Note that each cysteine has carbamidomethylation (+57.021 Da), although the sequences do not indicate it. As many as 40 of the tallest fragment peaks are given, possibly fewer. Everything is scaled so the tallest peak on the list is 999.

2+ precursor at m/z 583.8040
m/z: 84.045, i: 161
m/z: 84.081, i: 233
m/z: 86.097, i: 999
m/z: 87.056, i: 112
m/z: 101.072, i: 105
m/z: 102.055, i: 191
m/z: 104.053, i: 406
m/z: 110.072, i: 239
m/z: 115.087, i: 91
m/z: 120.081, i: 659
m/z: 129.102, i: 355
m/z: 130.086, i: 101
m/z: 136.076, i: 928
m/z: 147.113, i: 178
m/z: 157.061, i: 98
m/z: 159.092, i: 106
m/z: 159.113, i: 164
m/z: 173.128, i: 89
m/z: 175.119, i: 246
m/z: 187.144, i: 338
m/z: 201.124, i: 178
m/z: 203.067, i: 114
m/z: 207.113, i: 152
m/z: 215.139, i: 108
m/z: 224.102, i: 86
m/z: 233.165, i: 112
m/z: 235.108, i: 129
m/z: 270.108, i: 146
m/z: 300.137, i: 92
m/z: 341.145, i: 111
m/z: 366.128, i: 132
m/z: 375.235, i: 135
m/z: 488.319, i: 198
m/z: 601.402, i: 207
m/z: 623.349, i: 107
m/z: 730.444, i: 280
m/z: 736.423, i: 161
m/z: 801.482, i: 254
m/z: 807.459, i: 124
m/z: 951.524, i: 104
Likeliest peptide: SDYAELIISR
Chance of being right: 99%
Modifications: none; Formula: C51H83N13O18; Calculated monoisotopic mass: 1165.5979 Da; Precursor mass error: -3.8 ppm; Bond coverage: 7 of 9; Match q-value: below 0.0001; Neutral mass: 1165.593 Da
Annotated peaks: Imm-L/I 86.097; Imm-Y 136.076; y6 730.444; y7 801.482; y1 175.119; y5 601.402; y4 488.319; Imm-E 102.055; internal IS 201.124; Imm-E-H2O 84.045; internal YA-CO 207.113; y3 375.235; b3 366.128; internal YA 235.108; b2 203.067; internal IS-CO 173.128

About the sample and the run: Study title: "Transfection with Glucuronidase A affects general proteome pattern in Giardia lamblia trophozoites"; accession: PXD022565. Sample origin: Giardia duodenalis assemblage B. Recorded for this sample: strain: WBC6; material: trophozoites; genotype: wild type (untransfected); medium: modified TYI-S-33. Peptides were produced with trypsin as the protease. Spectra from Q Exactive HF, fragmentation method HCD.